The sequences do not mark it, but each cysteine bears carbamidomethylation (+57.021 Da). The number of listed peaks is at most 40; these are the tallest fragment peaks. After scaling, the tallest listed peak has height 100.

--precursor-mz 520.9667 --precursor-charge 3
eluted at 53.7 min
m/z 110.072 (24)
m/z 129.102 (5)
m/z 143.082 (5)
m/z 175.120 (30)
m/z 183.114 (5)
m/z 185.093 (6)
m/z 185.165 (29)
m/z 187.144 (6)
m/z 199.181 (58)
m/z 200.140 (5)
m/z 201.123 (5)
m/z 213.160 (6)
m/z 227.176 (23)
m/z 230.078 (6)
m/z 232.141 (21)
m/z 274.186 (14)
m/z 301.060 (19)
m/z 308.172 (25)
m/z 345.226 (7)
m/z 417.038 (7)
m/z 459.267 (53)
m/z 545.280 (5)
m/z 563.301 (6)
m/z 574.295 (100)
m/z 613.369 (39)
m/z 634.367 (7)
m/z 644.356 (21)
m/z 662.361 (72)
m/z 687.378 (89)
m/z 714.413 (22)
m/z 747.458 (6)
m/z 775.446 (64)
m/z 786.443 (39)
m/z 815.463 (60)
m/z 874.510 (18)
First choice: LGHPGTVIVLDNIGR
Reliability: 99%
Runners-up: nothing close
Modifications: none | Formula: C69H117N21O20 | Monoisotopic mass: 1559.8784 Da | Error: -0.1 ppm | Share of listed intensity explained: 69% | Bond coverage: 9 of 14 | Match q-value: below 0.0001
Peaks accounted for: 574.295 is y5, 687.378 is y6, 662.361 is b7, 775.446 is b8, 459.267 is y4, 786.443 is y7, 175.120 is y1, 185.165 is internal VI-CO, 308.172 is b3, 110.072 is imm. H, 232.141 is y2, 644.356 is b7-H2O, 874.510 is b9, 345.226 is y3, 634.367 is a7, 230.078 is internal DN, 213.160 is internal VI, 183.114 is internal TV-H2O, 545.280 is b6-H2O, 201.123 is internal TV

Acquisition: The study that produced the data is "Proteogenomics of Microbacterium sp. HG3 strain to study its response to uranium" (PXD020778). Taxon: Microbacterium sp. Experimental condition: strain: HG3. Proteolytic enzyme: trypsin. Data acquired on Q Exactive HF.